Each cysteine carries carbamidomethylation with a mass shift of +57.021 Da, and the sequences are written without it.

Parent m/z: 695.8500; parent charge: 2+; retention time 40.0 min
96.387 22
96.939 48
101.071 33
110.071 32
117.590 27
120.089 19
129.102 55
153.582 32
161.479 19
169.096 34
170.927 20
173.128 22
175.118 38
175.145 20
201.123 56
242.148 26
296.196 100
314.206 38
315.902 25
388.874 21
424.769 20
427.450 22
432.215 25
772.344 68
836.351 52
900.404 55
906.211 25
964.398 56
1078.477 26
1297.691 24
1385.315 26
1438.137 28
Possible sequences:
- LSLLQEQM[Oxidation]QER	secure, 99%
PTMs: oxidation on M8
Bond coverage: 6 of 10
Fragment assignments: 175.118 (y1+); 432.215 (y3+); 836.351 (y6+); 964.398 (y7+); 201.123 (b2+); 314.206 (b3+); 296.196 (b3-H2O+); 173.128 (a2+); 101.071 (immonium Q)

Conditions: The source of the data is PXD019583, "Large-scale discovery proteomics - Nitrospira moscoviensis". Species sampled: Nitrospira moscoviensis. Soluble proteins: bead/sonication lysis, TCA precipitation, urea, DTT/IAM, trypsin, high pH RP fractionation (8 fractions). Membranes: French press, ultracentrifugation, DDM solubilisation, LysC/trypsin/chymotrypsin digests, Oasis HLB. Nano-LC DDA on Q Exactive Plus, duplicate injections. Recorded for this sample: run type: fraction series; strain: M-1; genome: NZ_CP011801.1; material: cells; medium: NOB mineral salts medium with nitrite; setting: membrane bioreactor, steady state; extract: soluble protein fraction, high pH reversed-phase fractionated; fraction: high pH fraction 4. The digestion used trypsin.